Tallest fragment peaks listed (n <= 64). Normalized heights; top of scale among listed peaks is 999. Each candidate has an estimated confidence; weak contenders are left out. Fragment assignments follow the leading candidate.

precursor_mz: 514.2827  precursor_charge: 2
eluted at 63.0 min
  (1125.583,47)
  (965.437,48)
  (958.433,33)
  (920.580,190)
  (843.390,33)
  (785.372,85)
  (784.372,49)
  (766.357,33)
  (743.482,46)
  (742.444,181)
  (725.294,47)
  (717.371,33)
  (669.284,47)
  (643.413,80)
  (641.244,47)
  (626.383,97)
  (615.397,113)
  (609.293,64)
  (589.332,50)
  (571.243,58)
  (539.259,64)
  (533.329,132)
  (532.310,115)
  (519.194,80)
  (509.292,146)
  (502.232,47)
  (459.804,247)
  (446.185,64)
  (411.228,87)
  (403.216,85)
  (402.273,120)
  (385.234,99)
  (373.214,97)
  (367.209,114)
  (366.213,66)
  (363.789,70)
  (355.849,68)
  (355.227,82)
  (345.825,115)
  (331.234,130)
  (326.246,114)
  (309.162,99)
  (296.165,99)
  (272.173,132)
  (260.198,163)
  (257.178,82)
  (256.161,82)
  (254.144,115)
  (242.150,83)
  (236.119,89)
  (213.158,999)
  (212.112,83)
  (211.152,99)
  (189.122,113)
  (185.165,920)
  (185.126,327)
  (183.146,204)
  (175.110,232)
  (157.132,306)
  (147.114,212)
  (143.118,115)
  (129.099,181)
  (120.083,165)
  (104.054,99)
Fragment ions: y1 at 147.114, y2 at 260.198, y3 at 331.234, y4 at 402.273, y6 at 643.413, y6-NH3 at 626.383, immonium M at 104.054
Peptide matches:
- [Gln->pyro-Glu]-QAAMQIAALK 0.90
PTMs: cyclisation to pyroglutamate on the N-terminus; Calculated monoisotopic mass: 1026.5532 Da; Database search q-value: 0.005; Species: Corynebacterium glutamicum

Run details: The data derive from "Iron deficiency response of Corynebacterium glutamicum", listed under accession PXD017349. The sample is from Corynebacterium glutamicum ATCC 13032. Experimental condition: strain: ATCC 13032; genotype: wild type; material: cells; medium: glucose minimal medium; time: late exponential phase; treatment: regular iron; dose: 36 µM iron. Digestion was done with trypsin. The instrument was TripleTOF 6600.